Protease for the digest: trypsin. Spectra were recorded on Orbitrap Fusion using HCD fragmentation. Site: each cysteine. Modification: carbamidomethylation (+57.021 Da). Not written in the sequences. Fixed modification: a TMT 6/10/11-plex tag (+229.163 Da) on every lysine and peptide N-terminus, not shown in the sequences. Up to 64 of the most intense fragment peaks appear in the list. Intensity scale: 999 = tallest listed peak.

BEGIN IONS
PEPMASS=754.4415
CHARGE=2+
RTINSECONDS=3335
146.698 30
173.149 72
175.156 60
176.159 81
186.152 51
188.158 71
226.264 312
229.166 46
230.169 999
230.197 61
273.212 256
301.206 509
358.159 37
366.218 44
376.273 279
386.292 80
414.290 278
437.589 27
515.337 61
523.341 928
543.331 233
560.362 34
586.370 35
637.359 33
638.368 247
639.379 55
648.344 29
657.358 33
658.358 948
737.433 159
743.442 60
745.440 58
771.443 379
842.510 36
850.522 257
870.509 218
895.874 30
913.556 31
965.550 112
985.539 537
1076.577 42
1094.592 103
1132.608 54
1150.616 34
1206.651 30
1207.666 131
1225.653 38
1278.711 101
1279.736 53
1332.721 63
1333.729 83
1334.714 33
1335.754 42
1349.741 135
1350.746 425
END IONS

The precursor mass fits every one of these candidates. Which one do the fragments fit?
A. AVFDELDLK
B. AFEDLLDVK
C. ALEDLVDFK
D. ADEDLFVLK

Selected: C, ALEDLVDFK. Per candidate, the matched b and y ions number 4 for A, 4 for B, 16 for C and 4 for D.

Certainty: near certain, 99%
Peak identities: 230.169 is whole tag; 273.212 is a1; 301.206 is b1; 358.159 is LED internal; 376.273 is y1; 386.292 is a2; 414.290 is b2; 515.337 is a3; 523.341 is y2; 543.331 is b3; 638.368 is y3; 658.358 is b4; 737.433 is y4; 743.442 is a5; 745.440 is p-H2O^2; 771.443 is b5; 842.510 is a6; 850.522 is y5; 870.509 is b6; 965.550 is y6; 985.539 is b7; 1076.577 is y7-H2O; 1094.592 is y7; 1132.608 is b8; 1207.666 is y8